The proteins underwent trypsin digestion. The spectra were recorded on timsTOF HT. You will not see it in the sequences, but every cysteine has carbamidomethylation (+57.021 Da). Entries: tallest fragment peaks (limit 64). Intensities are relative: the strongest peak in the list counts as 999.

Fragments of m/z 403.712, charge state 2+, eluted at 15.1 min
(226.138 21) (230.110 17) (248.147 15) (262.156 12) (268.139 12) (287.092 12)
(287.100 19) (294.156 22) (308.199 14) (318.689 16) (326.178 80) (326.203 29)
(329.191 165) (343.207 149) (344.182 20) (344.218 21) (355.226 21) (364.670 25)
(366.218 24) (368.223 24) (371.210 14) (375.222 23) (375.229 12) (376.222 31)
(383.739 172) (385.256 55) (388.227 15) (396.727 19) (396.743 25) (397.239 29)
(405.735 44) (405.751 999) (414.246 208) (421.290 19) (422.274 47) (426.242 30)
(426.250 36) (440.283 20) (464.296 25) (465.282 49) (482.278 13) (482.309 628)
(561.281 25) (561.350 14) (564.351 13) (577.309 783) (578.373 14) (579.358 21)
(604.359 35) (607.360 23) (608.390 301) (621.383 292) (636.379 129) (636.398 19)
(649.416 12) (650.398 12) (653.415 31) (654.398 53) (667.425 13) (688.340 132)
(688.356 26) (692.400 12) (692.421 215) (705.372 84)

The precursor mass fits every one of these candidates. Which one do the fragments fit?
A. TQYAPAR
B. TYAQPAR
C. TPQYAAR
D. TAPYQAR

Option A: TQYAPAR.

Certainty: very likely
Fragment ions:
mz,ion
230.110,b2
326.178,y3-NH3
343.207,y3
414.246,y4
577.309,y5
688.340,y6-NH3
705.372,y6